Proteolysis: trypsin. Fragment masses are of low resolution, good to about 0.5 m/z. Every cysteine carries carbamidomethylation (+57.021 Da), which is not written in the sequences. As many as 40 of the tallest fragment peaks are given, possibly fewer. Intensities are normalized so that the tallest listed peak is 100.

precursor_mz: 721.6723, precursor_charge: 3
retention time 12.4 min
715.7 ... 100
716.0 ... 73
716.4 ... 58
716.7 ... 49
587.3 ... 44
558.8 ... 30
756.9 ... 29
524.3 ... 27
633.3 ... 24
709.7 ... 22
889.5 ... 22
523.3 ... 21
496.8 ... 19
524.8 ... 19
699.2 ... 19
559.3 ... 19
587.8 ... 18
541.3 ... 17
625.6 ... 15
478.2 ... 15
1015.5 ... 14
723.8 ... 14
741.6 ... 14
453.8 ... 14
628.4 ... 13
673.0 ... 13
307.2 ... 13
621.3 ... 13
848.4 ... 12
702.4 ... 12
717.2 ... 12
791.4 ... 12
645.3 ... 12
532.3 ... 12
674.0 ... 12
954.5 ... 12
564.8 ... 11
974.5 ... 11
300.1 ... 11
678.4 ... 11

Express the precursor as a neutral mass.
M = (m/z − 1.00728) × 3 = 2161.995 Da.

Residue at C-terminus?
Lysine (K)

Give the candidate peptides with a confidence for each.
1. EQQHQPQNGPLDYAHICK (99%)

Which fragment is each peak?
y2+ at 307.2 | y7++ at 453.8 | b4+ at 523.3 | b9++ at 524.3 | y9++ at 558.8 | y10++ at 587.3 | y5+ at 628.4 | b5-H2O+ at 633.3 | precursor-H2O+++ at 715.7 | y13++ at 756.9 | y6+ at 791.4 | a7+ at 848.4 | y15++ or y7-NH3+ at 889.5

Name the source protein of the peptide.
Uncharacterized protein YBR126W-A (YBR126W-A, Q8TGU7), residues 11 to 28.